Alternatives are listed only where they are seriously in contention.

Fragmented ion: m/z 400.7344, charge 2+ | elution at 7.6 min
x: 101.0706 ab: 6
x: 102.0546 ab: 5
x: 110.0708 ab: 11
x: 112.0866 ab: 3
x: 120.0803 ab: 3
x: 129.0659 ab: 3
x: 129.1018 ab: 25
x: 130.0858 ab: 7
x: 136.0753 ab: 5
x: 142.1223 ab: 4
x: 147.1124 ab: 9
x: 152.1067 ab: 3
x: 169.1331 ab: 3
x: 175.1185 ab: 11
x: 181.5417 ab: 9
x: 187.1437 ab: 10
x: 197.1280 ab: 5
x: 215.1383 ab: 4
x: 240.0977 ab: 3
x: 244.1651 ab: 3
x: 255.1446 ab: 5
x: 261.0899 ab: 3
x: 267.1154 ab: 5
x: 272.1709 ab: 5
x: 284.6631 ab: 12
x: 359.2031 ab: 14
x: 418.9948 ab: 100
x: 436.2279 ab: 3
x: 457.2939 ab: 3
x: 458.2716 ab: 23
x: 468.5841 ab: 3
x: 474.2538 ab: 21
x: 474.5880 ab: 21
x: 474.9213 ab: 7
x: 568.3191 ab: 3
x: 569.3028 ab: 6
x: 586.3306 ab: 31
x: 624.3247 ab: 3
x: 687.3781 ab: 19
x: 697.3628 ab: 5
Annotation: [(586.33, "y5"), (458.27, "y4"), (687.38, "y6"), (359.20, "y3"), (284.66, "y5-H2O++"), (175.12, "y1"), (187.14, "a2"), (101.07, "imm(Q)"), (569.30, "y5-NH3"), (272.17, "y2"), (255.14, "y2-NH3"), (197.13, "b2-H2O"), (215.14, "b2"), (568.32, "y5-H2O"), (112.09, "imm(R-NH3)")]
Proposed peptide: LTQVSPR [very high, 99%]
Monoisotopic mass: 799.4552 Da; Intensity explained: 37%; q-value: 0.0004; Protein match: Pre-mRNA-splicing factor CWC22 homolog (CWC22, Q9HCG8); Location: 304-310

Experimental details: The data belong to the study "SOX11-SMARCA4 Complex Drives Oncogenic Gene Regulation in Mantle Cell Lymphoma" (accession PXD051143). The material is from Homo sapiens. Experimental condition: strain: JVM2; material: nuclear protein extract; genotype: BioID2-SOX11 fusion; treatment: doxycycline 0.1 ug/mL and biotin 50 uM; time: 24 h; extract: streptavidin pull-down of biotinylated proteins. Proteolysis: trypsin. Precursors were fragmented using HCD; instrument: Orbitrap Fusion Lumos.